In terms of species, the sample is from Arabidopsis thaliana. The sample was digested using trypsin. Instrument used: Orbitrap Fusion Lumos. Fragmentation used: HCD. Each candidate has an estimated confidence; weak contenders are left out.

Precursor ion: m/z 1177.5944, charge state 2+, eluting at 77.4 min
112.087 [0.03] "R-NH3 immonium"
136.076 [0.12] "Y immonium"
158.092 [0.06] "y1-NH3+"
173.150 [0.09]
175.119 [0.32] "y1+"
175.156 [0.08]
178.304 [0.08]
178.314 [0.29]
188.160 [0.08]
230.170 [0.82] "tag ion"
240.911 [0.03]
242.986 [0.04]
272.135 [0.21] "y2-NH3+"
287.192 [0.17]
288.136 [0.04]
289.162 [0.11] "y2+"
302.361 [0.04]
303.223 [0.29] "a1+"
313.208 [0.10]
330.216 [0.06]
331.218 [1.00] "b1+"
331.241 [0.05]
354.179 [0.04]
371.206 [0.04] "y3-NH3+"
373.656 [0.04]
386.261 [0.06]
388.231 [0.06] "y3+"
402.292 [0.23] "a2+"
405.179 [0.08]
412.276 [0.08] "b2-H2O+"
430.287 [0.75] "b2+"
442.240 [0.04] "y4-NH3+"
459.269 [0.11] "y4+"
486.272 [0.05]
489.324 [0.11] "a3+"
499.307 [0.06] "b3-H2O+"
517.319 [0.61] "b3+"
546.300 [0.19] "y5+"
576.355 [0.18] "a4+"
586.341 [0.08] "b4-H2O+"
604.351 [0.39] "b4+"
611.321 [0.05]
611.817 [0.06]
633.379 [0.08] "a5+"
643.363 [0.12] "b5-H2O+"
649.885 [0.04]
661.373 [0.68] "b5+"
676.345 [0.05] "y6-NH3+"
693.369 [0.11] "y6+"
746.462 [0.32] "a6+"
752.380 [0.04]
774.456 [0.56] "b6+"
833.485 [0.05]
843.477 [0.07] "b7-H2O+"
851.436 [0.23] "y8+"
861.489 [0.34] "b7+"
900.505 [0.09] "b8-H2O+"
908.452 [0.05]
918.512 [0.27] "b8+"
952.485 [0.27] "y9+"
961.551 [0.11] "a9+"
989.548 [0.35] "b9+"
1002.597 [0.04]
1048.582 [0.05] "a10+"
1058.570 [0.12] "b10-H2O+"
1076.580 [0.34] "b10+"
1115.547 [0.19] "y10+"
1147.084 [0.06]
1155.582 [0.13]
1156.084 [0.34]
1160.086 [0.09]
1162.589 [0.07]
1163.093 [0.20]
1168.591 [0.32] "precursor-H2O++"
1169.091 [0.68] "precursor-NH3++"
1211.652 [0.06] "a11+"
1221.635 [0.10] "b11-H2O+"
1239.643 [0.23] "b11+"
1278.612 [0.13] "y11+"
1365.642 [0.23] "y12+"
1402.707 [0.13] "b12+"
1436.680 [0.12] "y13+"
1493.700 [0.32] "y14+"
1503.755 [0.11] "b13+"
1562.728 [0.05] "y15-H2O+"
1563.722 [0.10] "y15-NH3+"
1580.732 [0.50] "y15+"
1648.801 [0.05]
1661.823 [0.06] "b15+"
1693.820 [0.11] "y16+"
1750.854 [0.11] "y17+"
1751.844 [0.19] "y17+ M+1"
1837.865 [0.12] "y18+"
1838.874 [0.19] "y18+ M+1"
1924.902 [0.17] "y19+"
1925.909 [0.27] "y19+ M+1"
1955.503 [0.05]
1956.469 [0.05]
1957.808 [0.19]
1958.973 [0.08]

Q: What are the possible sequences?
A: (+229.16)-TVSSGISGASYYTGTFSAVNR (99%)

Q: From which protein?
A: Photosystem II stability/assembly factor HCF136, chloroplastic (HCF136, O82660), residues 234 to 254; number of other genes with the same peptide: 3.

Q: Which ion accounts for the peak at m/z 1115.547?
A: Peak at m/z 1115.547, assigned y10+: the last 10 residues (YTGTFSAVNR), charge 1+.